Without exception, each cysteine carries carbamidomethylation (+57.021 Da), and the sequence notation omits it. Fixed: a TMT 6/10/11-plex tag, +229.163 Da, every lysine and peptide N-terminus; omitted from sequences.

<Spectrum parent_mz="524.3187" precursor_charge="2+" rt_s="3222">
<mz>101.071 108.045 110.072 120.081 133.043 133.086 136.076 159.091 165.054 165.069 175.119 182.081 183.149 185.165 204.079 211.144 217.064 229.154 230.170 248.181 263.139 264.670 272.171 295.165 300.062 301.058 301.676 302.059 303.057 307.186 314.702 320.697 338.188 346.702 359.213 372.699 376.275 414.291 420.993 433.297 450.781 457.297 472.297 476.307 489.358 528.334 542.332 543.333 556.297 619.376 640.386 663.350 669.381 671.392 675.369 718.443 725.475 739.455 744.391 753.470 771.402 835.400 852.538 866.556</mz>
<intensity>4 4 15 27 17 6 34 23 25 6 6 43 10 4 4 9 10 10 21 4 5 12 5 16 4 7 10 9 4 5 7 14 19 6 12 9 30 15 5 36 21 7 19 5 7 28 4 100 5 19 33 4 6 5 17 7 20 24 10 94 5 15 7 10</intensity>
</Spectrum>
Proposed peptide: ELAPLLY
Assignment confidence: 0.99
Mods: only the fixed ones | Elemental formula: C48[13C]4H83N8[15N]O13 | Precursor mass error: +1.3 ppm | Matched intensity: 41% | Bonds covered: 6 of 6 | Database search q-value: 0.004 | Precursor neutral mass: 1046.623 Da | Cleavage: one end was not made by the enzyme
Interpreted peaks:
182.081: y1
295.165: y2
359.213: b1
472.297: b2
543.333: b3
640.386: b4
753.470: b5
866.556: b6
725.475: a5
136.076: Y immonium
230.170: tag ion

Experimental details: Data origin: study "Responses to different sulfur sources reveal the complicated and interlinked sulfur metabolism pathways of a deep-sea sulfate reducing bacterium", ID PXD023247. The sample material stems from Oceanidesulfovibrio marinus. Experimental condition: run type: fraction series; strain: CS1; material: cells. The proteins underwent trypsin digestion. Setup: Q Exactive Plus, HCD.